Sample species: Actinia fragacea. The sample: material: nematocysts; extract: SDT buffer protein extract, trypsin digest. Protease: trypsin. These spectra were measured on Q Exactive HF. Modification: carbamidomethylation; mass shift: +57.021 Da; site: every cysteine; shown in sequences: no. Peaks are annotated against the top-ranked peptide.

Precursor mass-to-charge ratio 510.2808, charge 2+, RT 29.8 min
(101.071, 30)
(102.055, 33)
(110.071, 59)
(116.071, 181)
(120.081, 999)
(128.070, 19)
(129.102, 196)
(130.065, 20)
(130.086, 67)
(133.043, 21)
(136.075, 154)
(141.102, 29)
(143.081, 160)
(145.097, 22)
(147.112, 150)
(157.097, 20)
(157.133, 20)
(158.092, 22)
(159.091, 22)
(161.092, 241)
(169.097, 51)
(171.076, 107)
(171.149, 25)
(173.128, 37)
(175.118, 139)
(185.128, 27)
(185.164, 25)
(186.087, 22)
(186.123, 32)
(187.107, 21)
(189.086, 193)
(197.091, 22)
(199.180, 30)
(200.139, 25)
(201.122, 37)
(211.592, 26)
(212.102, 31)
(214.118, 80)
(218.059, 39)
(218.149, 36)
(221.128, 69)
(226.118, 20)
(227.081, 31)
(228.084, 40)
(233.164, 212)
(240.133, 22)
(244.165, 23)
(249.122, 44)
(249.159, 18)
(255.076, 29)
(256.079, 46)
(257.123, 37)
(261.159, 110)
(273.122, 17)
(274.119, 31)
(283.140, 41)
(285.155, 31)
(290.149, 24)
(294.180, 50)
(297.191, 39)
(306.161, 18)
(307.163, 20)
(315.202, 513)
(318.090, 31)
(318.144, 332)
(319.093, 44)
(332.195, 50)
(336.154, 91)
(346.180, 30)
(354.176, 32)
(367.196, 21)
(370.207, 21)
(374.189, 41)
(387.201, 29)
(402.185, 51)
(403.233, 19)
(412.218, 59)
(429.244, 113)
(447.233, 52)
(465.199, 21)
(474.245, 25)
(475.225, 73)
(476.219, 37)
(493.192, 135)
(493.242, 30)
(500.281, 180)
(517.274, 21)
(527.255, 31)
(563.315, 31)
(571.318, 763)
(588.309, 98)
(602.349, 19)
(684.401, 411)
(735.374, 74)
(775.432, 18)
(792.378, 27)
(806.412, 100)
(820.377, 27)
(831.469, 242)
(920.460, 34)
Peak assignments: 120.08 is imm F; 571.32 is y6; 315.20 is y3; 684.40 is y7; 318.14 is b3-18; 831.47 is y8; 161.09 is a2; 233.16 is int FL-28; 129.10 is y1-18; 189.09 is b2; 500.28 is y5; 143.08 is int AA; 147.11 is y1; 429.24 is y4; 261.16 is int FL; 171.08 is b2-18; 336.15 is b3; 221.13 is int TF-28; 130.09 is y1-17; 412.22 is y4-17; 169.10 is int PA; 332.20 is int FLA; 249.12 is int TF; 283.14 is int ANP; 297.19 is y3-18; 257.12 is int AAN; 201.12 is y2-17; 218.15 is y2; 354.18 is int AANP; 212.10 is int NP; 141.10 is int PA-28; 185.13 is int LA; 200.14 is y2-18; 186.09 is int AN; 158.09 is int AN-28; 370.21 is int LAAN; 157.13 is int LA-28; 403.23 is int FLAA
Suggested sequence: STFLAANPAK (prob. 99%)
Modified residues: none
Matched intensity: 69%
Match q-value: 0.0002
Precursor neutral mass: 1018.547 Da
Stretches of unproven order: S1-T2